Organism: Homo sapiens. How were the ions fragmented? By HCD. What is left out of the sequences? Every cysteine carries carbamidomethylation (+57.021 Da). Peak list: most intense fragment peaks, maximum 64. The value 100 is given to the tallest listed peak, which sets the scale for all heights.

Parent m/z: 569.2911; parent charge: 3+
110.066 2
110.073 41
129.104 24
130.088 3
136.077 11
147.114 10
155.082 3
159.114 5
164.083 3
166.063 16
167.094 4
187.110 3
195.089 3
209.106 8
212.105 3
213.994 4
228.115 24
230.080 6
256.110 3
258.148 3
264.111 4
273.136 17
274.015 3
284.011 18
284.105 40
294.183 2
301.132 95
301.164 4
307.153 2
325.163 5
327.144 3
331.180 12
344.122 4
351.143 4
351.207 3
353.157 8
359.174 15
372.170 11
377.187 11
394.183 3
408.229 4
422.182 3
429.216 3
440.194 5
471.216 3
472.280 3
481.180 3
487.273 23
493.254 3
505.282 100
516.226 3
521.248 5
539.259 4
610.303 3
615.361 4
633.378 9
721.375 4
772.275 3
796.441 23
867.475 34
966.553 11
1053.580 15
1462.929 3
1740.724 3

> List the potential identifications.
{"YHASGHSVAYKPGGFK": 0.99}

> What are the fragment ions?
| m/z | ion |
|---|---|
| 110.073 | imm. H |
| 129.104 | y1-H2O |
| 130.088 | y1-NH3 |
| 136.077 | imm. Y |
| 147.114 | y1 |
| 155.082 | int PG |
| 159.114 | int SV-CO |
| 167.094 | int GH-CO |
| 187.110 | int SV |
| 195.089 | int GH |
| 209.106 | int HA |
| 212.105 | int PGG |
| 258.148 | int SVA |
| 273.136 | a2 |
| 294.183 | y2 |
| 301.132 | b2 |
| 327.144 | b6++ |
| 351.207 | y3 |
| 353.157 | int HASG |
| 359.174 | int PGGF |
| 372.170 | b3 |
| 408.229 | y4 |
| 505.282 | y5 |
| 516.226 | b5 |
| 633.378 | y6 |
| 796.441 | y7 |
| 867.475 | y8 |
| 966.553 | y9 |
| 1053.580 | y10 |

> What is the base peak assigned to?
The peak at m/z 505.282 is assigned to y5, which represents the last 5 residues (PGGFK), charge 1+.

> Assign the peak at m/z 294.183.
The peak at m/z 294.183 belongs to y2, i.e. the last 2 residues (FK), charge 1+.

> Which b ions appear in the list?
b2, b3, b5 and b6.

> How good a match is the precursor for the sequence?
Compared with the calculated m/z (569.2864), the error amounts to +8.3 ppm.